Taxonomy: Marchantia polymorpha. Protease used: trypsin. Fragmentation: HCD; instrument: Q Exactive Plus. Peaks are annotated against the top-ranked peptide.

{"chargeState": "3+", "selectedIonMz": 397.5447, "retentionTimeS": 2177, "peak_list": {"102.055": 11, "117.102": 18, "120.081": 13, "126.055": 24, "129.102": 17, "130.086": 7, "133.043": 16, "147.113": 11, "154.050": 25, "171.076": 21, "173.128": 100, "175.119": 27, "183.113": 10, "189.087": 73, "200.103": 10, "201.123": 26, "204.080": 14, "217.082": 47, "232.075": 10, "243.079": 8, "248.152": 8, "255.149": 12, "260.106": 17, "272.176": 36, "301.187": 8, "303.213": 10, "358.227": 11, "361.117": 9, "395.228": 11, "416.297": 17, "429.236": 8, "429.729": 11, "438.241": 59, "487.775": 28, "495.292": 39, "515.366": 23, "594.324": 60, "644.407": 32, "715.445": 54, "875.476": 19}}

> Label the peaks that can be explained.
175.119: y1+ | 303.213: y2+ | 416.297: y3+ | 515.366: y4+ | 644.407: y5+ | 715.445: y6+ | 358.227: y6++ | 875.476: y7+ | 438.241: y7++ | 487.775: y8++ | 217.082: b2+ | 429.236: y7-H2O++ | 429.729: y7-NH3++ | 189.087: a2+ | 204.080: int(C(cam)A-CO) | 232.075: int(C(cam)A) | 260.106: int(VC(cam)) | 361.117: int(C(cam)AE) | 102.055: imm(E) | 133.043: imm(C(cam))

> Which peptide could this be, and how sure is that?
SEVC(cam)AEVLKR
Confidence: very strong, 99%